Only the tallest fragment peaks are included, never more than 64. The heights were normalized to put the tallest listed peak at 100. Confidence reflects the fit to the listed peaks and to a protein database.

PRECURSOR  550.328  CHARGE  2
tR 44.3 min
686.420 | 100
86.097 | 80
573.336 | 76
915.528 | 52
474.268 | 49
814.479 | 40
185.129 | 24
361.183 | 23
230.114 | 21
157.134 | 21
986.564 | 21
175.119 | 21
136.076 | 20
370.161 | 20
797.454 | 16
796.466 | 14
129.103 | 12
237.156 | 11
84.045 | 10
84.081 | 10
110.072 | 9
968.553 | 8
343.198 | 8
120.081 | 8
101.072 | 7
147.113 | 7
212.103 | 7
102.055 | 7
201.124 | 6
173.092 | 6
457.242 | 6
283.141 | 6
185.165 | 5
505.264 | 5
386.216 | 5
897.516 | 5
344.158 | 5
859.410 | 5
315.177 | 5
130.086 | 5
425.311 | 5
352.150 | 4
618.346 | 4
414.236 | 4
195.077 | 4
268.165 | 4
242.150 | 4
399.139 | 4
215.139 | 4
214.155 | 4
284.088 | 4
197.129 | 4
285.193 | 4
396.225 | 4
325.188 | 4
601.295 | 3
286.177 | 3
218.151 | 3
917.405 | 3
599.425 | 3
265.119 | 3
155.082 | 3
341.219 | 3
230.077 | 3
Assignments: 175.119: y1; 361.183: y3; 474.268: y4; 573.336: y5; 686.420: y6; 814.479: y7; 915.528: y8; 986.564: y9; 185.129: b2; 286.177: b3; 414.236: b4; 344.158: y3-NH3; 457.242: y4-NH3; 796.466: y7-H2O; 797.454: y7-NH3; 897.516: y8-H2O; 968.553: y9-H2O; 268.165: b3-H2O; 396.225: b4-H2O; 157.134: a2; 155.082: int. AT-H2O; 173.092: int. AT; 212.103: int. TQ-H2O; 214.155: int. QL-CO; 230.114: int. TQ; 242.150: int. QL; 325.188: int. TQL-H2O; 341.219: int. QLV; 343.198: int. TQL; 84.045: immonium E-H2O; 86.097: immonium L/I; 101.072: immonium Q; 102.055: immonium E
Call: LATQLVLGER
Match confidence: secure, 99%
PTMs: none | Calculated monoisotopic mass: 1098.6397 Da | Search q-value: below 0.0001 | Protein match: Lon protease (lon, A0A0B7GSF2) | Protein positions: 612-621 | Observed mass: 1098.641 Da | Residues the ladder does not order: G8-E9

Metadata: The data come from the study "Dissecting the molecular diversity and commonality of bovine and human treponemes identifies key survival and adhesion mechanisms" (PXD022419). The sample: organism: Treponema phagedenis; material: cell pellet. Protease used: trypsin. MS/MS acquired on Q Exactive.